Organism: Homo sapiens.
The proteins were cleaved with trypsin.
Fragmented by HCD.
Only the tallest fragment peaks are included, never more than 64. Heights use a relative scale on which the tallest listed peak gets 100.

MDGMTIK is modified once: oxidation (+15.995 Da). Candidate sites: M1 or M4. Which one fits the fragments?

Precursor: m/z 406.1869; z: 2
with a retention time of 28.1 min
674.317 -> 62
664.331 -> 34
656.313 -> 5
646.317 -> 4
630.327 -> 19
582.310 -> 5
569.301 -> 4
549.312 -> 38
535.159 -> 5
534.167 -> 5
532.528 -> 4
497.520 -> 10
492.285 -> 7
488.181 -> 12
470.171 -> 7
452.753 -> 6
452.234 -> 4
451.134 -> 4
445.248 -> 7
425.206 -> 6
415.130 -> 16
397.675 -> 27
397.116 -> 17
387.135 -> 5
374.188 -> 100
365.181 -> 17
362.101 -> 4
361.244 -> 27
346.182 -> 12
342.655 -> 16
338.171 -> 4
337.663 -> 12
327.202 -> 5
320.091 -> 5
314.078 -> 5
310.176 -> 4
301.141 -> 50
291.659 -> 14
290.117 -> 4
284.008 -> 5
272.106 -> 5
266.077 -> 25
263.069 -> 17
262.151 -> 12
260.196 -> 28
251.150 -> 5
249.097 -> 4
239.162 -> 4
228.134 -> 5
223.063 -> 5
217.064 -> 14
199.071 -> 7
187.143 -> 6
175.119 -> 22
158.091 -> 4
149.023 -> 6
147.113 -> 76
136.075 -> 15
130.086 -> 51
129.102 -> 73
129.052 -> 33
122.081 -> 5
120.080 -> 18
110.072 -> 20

The modification is assigned to M1: M[Oxidation]DGMTIK. There is a fit between b2 at 263.069, y4 at 492.285 and y6 at 664.331 and M1, and none between b2 at 263.069, y4 at 492.285 and y6 at 664.331 and M4.

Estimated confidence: 99%
Fragment assignments: y1 147.11, y2 260.20, y3 361.24, y4 492.29, y6 664.33, b2 263.07, b3 320.09, b4 451.13, y1-H2O 129.10, y1-NH3 130.09, y6-H2O 646.32, b2-CH4SO 199.07, b4-CH4SO 387.14, b5-CH4SO 488.18, b5-H2O 534.17, precursor-CH4SO++ 374.19, precursor-NH3++ 397.68, int GMT-H2O 272.11, int GMT 290.12